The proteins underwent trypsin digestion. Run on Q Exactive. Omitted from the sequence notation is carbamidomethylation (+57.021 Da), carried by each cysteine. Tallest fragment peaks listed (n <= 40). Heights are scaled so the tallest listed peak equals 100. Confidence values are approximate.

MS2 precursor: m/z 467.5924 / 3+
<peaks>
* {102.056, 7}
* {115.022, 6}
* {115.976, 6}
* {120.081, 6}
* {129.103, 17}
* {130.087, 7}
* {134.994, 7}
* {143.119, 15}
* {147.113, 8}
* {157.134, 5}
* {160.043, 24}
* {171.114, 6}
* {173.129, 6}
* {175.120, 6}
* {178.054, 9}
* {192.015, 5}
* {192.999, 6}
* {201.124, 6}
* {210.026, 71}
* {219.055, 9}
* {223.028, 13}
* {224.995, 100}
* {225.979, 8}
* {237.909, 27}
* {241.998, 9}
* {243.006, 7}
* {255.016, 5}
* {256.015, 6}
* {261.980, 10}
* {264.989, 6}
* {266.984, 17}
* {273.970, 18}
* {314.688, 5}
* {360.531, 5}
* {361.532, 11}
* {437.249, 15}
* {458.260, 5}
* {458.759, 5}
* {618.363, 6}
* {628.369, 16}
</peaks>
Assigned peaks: y1 +K 147.113, y3++ +VV 173.129, y6 +PEG 628.369, y6++ 314.688, b2 +AV 171.114, y1-H2O 129.103, y1-NH3 130.087, a2 143.119, imm(E) 102.056
ID: AVTTADLTPEGVVK (confidence 90%)
PTMs: none | Molecular formula: C61H105N15O22 | Calculated mass: 1399.7559 Da | Precursor error: -0.3 ppm | Intensity explained: 17% | Bonds covered: 4 of 13 | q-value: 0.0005 | Measured neutral mass: 1399.755 Da | Order not fixed by the main ion series: A1-V2, T3-T8, P9-G11